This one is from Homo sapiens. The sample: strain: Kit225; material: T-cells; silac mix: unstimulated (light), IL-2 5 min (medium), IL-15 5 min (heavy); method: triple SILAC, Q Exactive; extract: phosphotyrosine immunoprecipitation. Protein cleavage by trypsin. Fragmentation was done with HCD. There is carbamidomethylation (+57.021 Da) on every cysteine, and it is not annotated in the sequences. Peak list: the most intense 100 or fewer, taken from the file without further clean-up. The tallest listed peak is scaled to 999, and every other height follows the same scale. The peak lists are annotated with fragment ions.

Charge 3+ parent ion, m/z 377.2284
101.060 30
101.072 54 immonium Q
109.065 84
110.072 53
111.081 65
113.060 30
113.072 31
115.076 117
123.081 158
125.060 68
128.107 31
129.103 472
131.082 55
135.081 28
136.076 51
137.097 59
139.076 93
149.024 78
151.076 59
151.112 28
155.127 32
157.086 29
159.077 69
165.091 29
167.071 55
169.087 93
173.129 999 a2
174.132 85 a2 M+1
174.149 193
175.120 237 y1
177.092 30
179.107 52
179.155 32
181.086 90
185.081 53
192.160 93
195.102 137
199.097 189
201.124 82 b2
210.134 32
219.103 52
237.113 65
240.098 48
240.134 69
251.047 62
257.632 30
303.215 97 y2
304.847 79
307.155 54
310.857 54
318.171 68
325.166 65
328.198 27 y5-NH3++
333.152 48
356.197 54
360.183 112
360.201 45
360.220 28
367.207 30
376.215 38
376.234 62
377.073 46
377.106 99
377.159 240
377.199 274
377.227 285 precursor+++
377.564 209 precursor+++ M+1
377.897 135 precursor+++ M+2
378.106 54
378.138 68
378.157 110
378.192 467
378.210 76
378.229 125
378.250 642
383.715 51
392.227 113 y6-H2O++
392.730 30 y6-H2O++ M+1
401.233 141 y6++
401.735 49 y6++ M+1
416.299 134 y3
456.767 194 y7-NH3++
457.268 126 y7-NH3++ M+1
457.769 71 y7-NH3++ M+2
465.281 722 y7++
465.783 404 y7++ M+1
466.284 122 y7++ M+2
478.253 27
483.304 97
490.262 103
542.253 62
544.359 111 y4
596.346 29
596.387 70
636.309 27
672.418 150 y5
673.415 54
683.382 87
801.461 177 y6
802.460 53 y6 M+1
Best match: SLKEQQLKR (almost certain)
PTMs: none
Molecular formula: C48H88N16O15
Theoretical neutral mass: 1128.6615 Da
Mass error: +1.6 ppm
Matched intensity: 42%
Measured neutral mass: 1128.663 Da
Residues the ladder does not order: S1-L2